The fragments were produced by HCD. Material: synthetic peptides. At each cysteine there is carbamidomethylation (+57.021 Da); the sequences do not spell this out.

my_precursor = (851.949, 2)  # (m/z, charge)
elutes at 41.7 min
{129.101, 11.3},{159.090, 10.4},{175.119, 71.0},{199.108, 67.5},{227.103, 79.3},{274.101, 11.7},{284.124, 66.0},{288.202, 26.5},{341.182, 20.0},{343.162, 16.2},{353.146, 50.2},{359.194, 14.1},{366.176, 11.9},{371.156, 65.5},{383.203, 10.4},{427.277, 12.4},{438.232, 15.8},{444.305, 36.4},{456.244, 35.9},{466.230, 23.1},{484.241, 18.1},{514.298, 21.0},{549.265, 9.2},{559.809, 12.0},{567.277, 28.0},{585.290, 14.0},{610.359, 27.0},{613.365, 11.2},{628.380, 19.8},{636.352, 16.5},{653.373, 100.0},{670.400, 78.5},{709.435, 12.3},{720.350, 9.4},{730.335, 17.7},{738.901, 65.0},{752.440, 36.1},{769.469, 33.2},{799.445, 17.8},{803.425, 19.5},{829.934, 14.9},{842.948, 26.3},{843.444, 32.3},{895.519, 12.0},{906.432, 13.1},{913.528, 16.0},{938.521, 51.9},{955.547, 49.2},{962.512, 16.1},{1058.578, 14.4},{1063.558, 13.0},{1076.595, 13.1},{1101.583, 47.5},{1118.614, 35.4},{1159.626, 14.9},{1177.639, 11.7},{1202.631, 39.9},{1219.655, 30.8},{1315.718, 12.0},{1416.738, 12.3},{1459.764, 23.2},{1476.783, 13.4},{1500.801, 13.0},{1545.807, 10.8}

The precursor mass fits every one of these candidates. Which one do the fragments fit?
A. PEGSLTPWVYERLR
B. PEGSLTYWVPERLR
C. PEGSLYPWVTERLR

Which one? B, PEGSLTYWVPERLR.

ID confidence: firm
Ions assigned:
mz,ion
175.119,y1 +R
288.202,y2 +L
444.305,y3 +R
670.400,y5 +PE
769.469,y6 +V
955.547,y7 +W
1118.614,y8 +Y
559.809,y8²⁺
1219.655,y9 +T
738.901,y12²⁺ +GSL
803.425,y13²⁺ +E
227.103,b2 +PE
284.124,b3 +G
371.156,b4 +S
484.241,b5 +L
585.290,b6 +T
427.277,y3-NH3
653.373,y5-NH3
752.440,y6-NH3
938.521,y7-NH3
1101.583,y8-NH3
1202.631,y9-NH3
1315.718,y10-NH3
1459.764,y12-NH3
353.146,b4-H2O
466.230,b5-H2O
567.277,b6-H2O
730.335,b7-H2O
199.108,a2
343.162,a4
456.244,a5
842.948,precursor-H2O²⁺
843.444,precursor-NH3²⁺
274.101,int. EGS
359.194,int. GSLT
383.203,int. PER
159.090,Imm-W